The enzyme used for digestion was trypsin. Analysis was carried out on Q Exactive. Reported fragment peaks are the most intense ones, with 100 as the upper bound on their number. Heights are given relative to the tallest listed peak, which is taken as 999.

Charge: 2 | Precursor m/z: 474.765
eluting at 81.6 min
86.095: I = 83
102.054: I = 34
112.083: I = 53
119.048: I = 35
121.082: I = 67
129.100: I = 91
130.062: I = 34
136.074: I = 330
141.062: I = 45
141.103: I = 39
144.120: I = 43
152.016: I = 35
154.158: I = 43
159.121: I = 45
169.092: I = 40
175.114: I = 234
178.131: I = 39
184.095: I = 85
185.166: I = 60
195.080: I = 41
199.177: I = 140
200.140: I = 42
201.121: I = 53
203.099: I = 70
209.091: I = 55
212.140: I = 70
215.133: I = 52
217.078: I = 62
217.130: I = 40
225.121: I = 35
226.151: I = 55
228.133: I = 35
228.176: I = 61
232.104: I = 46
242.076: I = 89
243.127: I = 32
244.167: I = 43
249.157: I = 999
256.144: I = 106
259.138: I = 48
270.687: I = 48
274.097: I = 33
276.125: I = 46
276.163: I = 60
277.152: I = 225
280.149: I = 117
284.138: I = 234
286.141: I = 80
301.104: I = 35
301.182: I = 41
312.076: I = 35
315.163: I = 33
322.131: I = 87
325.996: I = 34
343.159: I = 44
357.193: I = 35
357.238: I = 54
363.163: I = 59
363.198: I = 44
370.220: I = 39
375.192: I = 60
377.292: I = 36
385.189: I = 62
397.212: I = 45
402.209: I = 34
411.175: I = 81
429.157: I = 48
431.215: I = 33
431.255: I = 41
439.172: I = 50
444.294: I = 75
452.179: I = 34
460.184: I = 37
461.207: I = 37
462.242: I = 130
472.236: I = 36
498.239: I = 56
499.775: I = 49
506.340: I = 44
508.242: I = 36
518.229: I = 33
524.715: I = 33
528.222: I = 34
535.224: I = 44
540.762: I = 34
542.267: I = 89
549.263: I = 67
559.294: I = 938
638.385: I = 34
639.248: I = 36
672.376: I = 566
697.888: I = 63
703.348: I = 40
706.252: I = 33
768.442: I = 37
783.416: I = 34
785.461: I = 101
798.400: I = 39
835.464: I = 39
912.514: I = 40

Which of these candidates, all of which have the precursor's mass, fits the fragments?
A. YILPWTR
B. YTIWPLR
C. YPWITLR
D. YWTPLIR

Best fit: A

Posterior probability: 0.98
Interpreted peaks: 249.16 (a2), 559.29 (y4), 672.38 (y5), 136.07 (imm(Y)), 284.14 (internal PW), 277.15 (b2), 462.24 (y3), 280.15 (y4 2+), 785.46 (y6), 542.27 (y4-NH3), 86.10 (imm(L/I)), 276.16 (y2), 259.14 (y2-NH3), 768.44 (y6-NH3)